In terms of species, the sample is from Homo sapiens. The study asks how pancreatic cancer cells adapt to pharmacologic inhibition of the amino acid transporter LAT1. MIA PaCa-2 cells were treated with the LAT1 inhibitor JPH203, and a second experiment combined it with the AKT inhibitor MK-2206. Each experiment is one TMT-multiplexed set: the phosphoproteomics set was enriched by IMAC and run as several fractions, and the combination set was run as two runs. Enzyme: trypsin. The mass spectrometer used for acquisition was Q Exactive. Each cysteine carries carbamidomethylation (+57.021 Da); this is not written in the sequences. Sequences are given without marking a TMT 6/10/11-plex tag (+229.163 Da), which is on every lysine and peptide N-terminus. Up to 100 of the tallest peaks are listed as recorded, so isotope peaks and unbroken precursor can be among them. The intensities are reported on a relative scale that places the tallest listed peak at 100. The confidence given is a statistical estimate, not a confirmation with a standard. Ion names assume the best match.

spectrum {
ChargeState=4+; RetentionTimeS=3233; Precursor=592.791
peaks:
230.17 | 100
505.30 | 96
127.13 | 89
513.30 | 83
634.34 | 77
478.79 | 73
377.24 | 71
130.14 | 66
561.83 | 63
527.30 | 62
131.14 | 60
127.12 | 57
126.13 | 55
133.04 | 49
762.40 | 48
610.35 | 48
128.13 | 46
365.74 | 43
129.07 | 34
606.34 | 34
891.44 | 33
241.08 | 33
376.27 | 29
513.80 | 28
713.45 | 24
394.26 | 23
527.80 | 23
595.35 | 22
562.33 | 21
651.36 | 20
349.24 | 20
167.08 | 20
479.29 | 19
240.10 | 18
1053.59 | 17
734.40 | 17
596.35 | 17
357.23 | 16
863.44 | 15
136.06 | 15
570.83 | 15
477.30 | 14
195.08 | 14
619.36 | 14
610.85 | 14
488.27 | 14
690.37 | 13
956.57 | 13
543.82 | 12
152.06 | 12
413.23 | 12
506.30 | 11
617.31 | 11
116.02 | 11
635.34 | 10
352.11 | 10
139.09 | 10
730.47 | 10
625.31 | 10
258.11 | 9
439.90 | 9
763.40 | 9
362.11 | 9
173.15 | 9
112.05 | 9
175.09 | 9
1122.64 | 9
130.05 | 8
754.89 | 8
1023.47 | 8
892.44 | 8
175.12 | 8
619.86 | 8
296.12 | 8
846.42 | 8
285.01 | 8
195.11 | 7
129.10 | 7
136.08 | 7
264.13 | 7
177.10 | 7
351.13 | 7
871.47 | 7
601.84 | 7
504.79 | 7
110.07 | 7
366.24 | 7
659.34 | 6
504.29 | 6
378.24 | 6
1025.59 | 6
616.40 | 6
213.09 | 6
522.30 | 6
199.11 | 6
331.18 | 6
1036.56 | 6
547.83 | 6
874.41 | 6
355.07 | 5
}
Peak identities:
- 376.27: y1 +K
- 730.47: y4 +PTR
- 365.74: y4^2
- 956.57: y6 +PE
- 478.79: y6^2
- 659.34: y9^2 +PPS(ph)
- 439.90: y9^3
- 377.24: b1 +F
- 505.30: b2 +Q
- 634.34: b3 +E
- 762.40: b4 +Q
- 891.44: b5 +E
- 616.40: y3-NH3
- 713.45: y4-NH3
- 357.23: y4-NH3^2
- 1025.59: y7-H3PO4
- 513.30: y7-H3PO4^2
- 1122.64: y8-H3PO4
- 561.83: y8-H3PO4^2
- 610.35: y9-H3PO4^2
- 690.37: y10-H3PO4^2
- 754.89: y11-H3PO4^2
- 488.27: b2-NH3
- 617.31: b3-NH3
- 874.41: b5-NH3
- 349.24: a1
- 477.30: a2
- 606.34: a3
- 734.40: a4
- 863.44: a5
- 195.11: int. PP
- 199.11: int. PT
- 240.10: int. QE-H2O
- 258.11: int. QE
- 362.11: int. PPS(ph)
- 133.04: C(cam) immonium
- 230.17: whole tag
- 126.13: tag reporter
- 127.12: tag reporter
- 127.13: tag reporter
- 128.13: tag reporter
- 130.14: tag reporter
- 131.14: tag reporter
- 366.24: y4^2+i
- 378.24: b1+i
- 479.29: y6^2+i
- 506.30: b2+i
- 513.80: y7-H3PO4^2+i
- 562.33: y8-H3PO4^2+i
- 610.85: y9-H3PO4^2+i
- 635.34: b3+i
- 763.40: b4+i
- 892.44: b5+i
Candidate sequences:
1) FQEQECPPS(ph)PEPTRK (99%)
PTMs: phosphorylation on S9 | Molecular formula: C94[13C]8H161N24[15N]2O34PS | Bonds covered: 9 of 14 | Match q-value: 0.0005 | Protein match: Ras-related protein R-Ras2 (RRAS2, P62070) | Residues: 178-192 | Organism: Homo sapiens | Observed mass: 2367.135 Da | Stretches of unproven order: P7-S9, P10-E11, P12-R14